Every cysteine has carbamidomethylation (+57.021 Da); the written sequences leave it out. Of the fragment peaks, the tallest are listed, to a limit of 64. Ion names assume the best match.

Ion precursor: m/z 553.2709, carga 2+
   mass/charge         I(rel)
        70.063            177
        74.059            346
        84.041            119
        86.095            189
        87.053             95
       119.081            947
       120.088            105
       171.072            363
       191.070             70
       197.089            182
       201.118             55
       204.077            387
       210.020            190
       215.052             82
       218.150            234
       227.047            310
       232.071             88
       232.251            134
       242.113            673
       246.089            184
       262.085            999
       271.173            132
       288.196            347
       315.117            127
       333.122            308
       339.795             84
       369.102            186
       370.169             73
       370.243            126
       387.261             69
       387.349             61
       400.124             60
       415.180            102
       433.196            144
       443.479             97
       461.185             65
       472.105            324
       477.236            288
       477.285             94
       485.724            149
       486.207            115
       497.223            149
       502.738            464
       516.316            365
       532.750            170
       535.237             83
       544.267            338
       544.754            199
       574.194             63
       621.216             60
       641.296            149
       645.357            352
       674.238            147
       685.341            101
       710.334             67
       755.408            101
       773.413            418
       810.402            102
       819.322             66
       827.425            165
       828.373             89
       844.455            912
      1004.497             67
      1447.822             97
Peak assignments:
516.316 y4
645.357 y5
773.413 y6
844.455 y7
1004.497 y8
502.738 y8 2+
262.085 b2
333.122 b3
461.185 b4
271.173 y2-NH3
370.243 y3-NH3
755.408 y6-H2O
827.425 y7-NH3
315.117 b3-H2O
74.059 a1
544.267 parent-H2O 2+
544.754 parent-NH3 2+
86.095 immonium L/I
Call: TCAQEEVLR
Assignment confidence: 99%
Modified residues: only the fixed ones
Calculated mass: 1104.5234 Da
Intensity explained: 42%
Bond coverage: 5 of 8
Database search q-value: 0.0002
Source protein: DUF642 domain-containing protein (L484_003208, W9RT32)
Position in protein: 124-132
Order taken from the database: E6-R9

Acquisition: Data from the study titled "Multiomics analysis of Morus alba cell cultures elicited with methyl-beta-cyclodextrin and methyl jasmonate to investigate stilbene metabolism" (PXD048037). The sample is from Morus alba. Morus alba cell suspension cultures were elicited with methyl-beta-cyclodextrin plus methyl jasmonate to study stilbene biosynthesis. Elicited and control cultures were sampled over a time course, and label-free proteomics was run at 24, 48 and 72 hours alongside RNA-seq used to reannotate the genome. Experimental condition: material: suspension culture cells; extract: total protein, phenol extraction, tryptic digest; time: 24 h. Protease used: trypsin. Spectra from 6550 iFunnel Q-TOF LC/MS, fragmentation method CID.